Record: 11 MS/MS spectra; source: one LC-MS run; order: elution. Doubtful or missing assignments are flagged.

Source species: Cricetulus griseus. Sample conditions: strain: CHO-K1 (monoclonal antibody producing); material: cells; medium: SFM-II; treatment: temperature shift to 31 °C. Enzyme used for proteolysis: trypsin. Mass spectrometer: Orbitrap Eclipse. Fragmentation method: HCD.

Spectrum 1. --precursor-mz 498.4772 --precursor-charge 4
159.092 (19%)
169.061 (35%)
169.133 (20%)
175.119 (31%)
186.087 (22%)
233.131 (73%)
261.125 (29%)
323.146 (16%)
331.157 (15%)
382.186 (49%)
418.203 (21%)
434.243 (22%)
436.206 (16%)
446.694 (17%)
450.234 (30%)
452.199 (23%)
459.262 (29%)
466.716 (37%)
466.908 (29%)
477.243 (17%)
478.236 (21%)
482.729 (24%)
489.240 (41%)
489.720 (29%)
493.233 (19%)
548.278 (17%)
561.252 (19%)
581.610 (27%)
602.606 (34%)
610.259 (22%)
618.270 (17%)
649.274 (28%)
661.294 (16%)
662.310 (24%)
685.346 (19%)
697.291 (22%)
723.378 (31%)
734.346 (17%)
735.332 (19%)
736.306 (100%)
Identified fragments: y3 at 434.243 | y4 at 548.278 | y5 at 685.346 | y16(3+) at 602.606 | b2 at 186.087 | b3 at 323.146 | b4 at 452.199 | b8(2+) at 446.694 | b11(2+) at 561.252 | b12(2+) at 618.270 | b2-17 at 169.061 | Imm-W at 159.092
Ranking:
  GQHEVHGM[Oxidation]ASANAHNTWK (prob. 90%)
Theoretical neutral mass: 1989.8864 Da
Matched intensity: 24%
Bond coverage: 9 of 17

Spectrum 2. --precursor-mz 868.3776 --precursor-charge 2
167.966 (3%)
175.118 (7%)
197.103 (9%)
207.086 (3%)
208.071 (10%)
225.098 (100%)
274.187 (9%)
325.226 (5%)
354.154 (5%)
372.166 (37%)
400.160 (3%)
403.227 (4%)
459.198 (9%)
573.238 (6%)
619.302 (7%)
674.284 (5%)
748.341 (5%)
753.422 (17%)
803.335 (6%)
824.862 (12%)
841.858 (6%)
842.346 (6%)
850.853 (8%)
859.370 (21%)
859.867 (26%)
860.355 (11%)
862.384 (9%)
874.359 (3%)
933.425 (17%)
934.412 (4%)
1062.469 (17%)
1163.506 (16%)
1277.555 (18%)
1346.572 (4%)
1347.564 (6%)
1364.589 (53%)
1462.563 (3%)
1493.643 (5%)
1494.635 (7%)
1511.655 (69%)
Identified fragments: y1 at 175.118 | y2 at 274.187 | y3 at 403.227 | y5 at 619.302 | y6 at 748.341 | y7 at 862.384 | y8 at 933.425 | y9 at 1062.469 | y10 at 1163.506 | y11 at 1277.555 | y12 at 1364.589 | y13 at 1511.655 | y14(2+) at 824.862 | b2 at 225.098 | b3 at 372.166 | b4 at 459.198 | b5 at 573.238 | b6 at 674.284 | b7 at 803.335 | b8 at 874.359 | b13 at 1462.563 | y12-18 at 1346.572 | y12-17 at 1347.564 | y13-18 at 1493.643 | y13-17 at 1494.635 | b2-18 at 207.086 | b3-18 at 354.154 | a2 at 197.103 | precursor-18(2+) at 859.370 | precursor-17(2+) at 859.867
Ranking:
  SHFSNTEANESEEVR (prob. 99%)
Theoretical neutral mass: 1734.7445 Da
Matched intensity: 87%
Bond coverage: 13 of 14

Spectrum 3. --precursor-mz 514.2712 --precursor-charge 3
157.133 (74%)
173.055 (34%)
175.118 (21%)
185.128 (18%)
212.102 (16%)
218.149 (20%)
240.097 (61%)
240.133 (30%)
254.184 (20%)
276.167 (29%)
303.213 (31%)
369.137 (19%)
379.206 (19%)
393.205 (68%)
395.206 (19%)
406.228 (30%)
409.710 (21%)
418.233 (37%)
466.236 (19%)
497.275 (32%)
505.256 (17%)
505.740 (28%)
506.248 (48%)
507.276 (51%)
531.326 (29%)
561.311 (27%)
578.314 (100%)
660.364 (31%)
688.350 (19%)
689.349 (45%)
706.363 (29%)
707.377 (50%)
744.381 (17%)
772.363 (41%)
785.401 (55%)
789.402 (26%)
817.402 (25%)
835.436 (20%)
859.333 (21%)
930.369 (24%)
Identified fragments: y2 at 218.149 | y4 at 406.228 | y5 at 507.276 | y6 at 578.314 | y7 at 706.363 | b2 at 185.128 | b4 at 379.206 | b5 at 466.236 | b7 at 707.377 | b8 at 835.436 | y7-18 at 688.350 | y7-17 at 689.349 | y8-17 at 817.402 | b6-18 at 561.311 | b8-17(2+) at 409.710 | a2 at 157.133
Ranking:
  ALGHSIQQQATSTAK (prob. 99%)
Theoretical neutral mass: 1539.8005 Da
Matched intensity: 43%
Bond coverage: 9 of 14

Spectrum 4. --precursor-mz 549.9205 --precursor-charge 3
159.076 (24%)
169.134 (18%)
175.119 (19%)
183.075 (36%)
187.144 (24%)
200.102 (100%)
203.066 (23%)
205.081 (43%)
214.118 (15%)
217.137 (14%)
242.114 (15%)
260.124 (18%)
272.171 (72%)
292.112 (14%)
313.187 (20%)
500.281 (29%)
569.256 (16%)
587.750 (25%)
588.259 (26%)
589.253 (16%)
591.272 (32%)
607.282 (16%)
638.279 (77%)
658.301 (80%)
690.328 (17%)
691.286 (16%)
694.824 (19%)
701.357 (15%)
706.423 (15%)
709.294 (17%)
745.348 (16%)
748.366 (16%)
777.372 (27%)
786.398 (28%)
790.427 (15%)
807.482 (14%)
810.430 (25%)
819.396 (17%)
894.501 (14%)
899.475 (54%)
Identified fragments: y1 at 175.119 | y6 at 691.286 | y9(2+) at 569.256 | y12(2+) at 694.824 | y13(2+) at 745.348 | b2 at 159.076 | b3 at 260.124 | b3-18 at 242.114
Ranking:
  ASTGPPIWFPGDSC[Carbamidomethyl]R (prob. 90%)
Theoretical neutral mass: 1646.7511 Da
Matched intensity: 13%
Bond coverage: 5 of 14
Probable second peptide in the scan: AQLKPPATSDA, 2+, precursor 549.79. Ions: b2 at 200.102 | y2 at 205.081 | y3 at 292.112 | b3 at 313.187 | y7 at 658.301 | b7 at 706.423 | y8 at 786.398 | b9 at 894.501

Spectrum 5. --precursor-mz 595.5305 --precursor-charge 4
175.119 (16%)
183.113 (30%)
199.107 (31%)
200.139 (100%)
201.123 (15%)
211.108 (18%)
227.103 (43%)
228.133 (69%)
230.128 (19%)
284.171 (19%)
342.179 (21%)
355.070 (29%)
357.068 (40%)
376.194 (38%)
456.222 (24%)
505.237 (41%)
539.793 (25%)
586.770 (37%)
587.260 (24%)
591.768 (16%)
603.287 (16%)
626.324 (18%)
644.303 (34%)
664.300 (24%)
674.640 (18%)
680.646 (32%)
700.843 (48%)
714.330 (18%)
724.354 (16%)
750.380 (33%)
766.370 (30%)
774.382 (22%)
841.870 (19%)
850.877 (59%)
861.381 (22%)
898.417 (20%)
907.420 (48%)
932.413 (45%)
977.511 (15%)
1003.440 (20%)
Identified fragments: y1 at 175.119 | y4 at 376.194 | y5 at 505.237 | b12(2+) at 644.303 | b13(2+) at 700.843 | b14(2+) at 750.380
Ranking:
  GEHDLISNGQHVLVC[Carbamidomethyl]SQEGSGR (prob. 90%)
Theoretical neutral mass: 2378.1033 Da
Matched intensity: 17%
Bond coverage: 6 of 21

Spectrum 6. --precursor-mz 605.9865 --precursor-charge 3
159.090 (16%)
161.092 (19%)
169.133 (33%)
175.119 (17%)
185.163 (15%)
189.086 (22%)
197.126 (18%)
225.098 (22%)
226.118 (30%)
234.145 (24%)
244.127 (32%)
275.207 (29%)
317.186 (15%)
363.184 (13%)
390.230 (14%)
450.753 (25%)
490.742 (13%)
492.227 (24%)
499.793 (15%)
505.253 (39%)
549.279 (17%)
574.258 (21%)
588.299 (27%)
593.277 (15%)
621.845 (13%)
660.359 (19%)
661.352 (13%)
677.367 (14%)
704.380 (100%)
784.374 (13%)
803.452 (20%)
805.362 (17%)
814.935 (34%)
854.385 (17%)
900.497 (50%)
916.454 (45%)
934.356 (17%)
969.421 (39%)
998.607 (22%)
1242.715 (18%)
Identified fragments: y2 at 234.145 | y3 at 363.184 | y4 at 492.227 | y6 at 704.380 | y7 at 803.452 | y8 at 900.497 | y8(2+) at 450.753 | b8 at 916.454
Ranking:
  IKELASC[Carbamidomethyl]NPVVLEESK (prob. 90%)
Theoretical neutral mass: 1814.9448 Da
Matched intensity: 31%
Bond coverage: 6 of 15

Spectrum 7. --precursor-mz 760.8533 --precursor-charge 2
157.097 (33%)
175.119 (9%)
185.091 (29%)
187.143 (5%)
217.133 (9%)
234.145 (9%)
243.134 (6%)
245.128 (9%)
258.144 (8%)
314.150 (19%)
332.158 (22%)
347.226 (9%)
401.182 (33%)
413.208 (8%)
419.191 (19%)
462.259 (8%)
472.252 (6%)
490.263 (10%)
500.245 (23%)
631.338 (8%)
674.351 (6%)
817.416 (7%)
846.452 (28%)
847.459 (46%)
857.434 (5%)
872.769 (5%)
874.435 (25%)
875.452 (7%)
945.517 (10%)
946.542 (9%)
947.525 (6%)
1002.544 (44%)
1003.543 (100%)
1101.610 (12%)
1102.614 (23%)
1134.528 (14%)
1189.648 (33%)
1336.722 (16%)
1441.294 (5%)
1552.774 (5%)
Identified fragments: y1 at 175.119 | y5 at 631.338 | y6 at 817.416 | y7 at 874.435 | y9 at 1134.528 | b3 at 258.144
Ranking:
  SGLEMEGWEVVER (prob. 90%)
Theoretical neutral mass: 1519.6977 Da
Matched intensity: 10%
Bond coverage: 6 of 12
Probable second peptide in the scan: SPFSVGVSPSLDLSK, 2+, precursor 760.40. Ions: b2 at 185.091 | y2 at 234.145 | b3 at 332.158 | y3 at 347.226 | b4 at 419.191 | b7 at 674.351 | y8 at 846.452 | y9 at 945.517 | y10 at 1002.544 | y11 at 1101.610

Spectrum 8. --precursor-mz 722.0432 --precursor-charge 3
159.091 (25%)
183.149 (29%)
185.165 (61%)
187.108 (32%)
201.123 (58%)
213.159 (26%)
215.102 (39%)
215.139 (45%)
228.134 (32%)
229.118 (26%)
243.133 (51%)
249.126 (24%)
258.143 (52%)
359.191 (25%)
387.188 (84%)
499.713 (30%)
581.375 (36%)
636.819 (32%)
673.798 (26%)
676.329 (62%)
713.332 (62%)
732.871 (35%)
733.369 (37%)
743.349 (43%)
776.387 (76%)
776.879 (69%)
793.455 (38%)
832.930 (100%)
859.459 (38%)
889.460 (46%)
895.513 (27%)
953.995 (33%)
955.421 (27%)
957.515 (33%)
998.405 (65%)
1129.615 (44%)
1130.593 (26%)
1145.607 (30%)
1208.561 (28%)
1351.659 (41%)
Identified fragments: y12 at 1351.659 | y12(2+) at 676.329 | y13(2+) at 732.871 | y14(2+) at 776.387 | y15(2+) at 832.930 | y17(2+) at 953.995 | b3 at 258.143 | b4 at 387.188 | a4 at 359.191 | y13(2+) M+1 at 733.369
Ranking:
  SGIEILSLSDAENLGKENFK (prob. 90%)
Theoretical neutral mass: 2163.1059 Da
Matched intensity: 32%
Bond coverage: 6 of 19

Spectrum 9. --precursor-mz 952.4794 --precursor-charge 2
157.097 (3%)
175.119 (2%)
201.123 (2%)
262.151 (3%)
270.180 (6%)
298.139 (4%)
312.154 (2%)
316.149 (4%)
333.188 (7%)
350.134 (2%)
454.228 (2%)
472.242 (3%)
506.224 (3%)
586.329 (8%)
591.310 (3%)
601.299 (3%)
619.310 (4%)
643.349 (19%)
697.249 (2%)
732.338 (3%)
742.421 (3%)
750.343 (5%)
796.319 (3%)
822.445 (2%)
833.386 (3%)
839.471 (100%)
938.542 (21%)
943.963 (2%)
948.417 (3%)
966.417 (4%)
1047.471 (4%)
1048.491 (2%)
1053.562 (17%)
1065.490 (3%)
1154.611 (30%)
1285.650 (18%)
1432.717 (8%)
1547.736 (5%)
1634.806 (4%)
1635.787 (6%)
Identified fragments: y1 at 175.119 | y2 at 262.151 | y3 at 333.188 | y6 at 586.329 | y7 at 643.349 | y8 at 742.421 | y9 at 839.471 | y10 at 938.542 | y11 at 1053.562 | y12 at 1154.611 | y13 at 1285.650 | y14 at 1432.717 | y15 at 1547.736 | y16 at 1634.806 | b2 at 157.097 | b3 at 270.180 | b5 at 472.242 | b6 at 619.310 | b7 at 750.343 | b9 at 966.417 | b10 at 1065.490 | y9-17 at 822.445 | b5-18 at 454.228 | b6-18 at 601.299 | b7-18 at 732.338 | b8-18 at 833.386 | b9-18 at 948.417 | b10-18 at 1047.471 | a6 at 591.310 | precursor-17(2+) at 943.963 | int LS at 201.123 | int LSD-18 at 298.139 | int DVP at 312.154 | int LSD at 316.149 | int SDF at 350.134
Ranking:
  GVLSDFMTDVPVGPGVASR (prob. 99%)
Theoretical neutral mass: 1902.9509 Da
Matched intensity: 95%
Bond coverage: 15 of 18

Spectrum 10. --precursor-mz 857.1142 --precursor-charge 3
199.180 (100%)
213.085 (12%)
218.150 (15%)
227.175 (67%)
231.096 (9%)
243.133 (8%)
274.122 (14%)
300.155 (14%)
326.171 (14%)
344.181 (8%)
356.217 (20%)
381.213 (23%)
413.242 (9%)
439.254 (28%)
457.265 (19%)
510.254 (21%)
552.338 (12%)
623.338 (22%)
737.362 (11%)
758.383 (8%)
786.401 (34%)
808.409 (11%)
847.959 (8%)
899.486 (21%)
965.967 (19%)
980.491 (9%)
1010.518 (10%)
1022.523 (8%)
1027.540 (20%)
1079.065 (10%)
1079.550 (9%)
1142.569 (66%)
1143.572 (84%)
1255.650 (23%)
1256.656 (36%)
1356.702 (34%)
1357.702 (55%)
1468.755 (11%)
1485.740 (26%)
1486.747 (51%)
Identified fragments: y18(2+) at 965.967 | y19(2+) at 1022.523 | y20(2+) at 1079.065 | b3 at 300.155 | b4 at 413.242
Ranking:
  DLAILLGMLDPAEKDDKGMPVTAR (prob. 60%)
  AVEILADIIQNSTLGEAEIERER (prob. 15%)
The fragments do not clearly separate these candidates.
Probable second peptide in the scan: LLETIDQLYLEYAK, 2+, precursor 856.46. Ions: y2 at 218.150 | b2 at 227.175 | b3 at 356.217 | y3 at 381.213 | b4 at 457.265 | y7 at 899.486

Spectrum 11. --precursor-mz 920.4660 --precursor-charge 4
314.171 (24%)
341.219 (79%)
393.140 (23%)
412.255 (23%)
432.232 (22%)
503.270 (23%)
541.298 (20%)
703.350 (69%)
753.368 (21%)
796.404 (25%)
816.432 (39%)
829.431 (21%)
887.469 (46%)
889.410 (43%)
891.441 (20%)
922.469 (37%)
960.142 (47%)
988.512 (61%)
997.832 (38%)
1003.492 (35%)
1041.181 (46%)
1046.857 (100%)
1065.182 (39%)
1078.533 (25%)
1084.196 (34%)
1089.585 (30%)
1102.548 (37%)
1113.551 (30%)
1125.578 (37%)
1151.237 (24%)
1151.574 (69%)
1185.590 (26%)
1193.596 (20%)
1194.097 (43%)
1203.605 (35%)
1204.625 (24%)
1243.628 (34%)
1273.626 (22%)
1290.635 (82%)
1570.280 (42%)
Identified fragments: y7 at 889.410 | y20(2+) at 1193.596 | y27(3+) at 1046.857 | y29(3+) at 1113.551 | y30(3+) at 1151.237 | b3 at 341.219 | b4 at 412.255 | b5 at 541.298 | int LAE at 314.171 | int YDN at 393.140 | y30(3+) M+1 at 1151.574 | y20(2+) M+1 at 1194.097
Ranking:
  VQLAEPDLEQAVHLIQALNNHEDVIHVYDNIE (prob. 60%)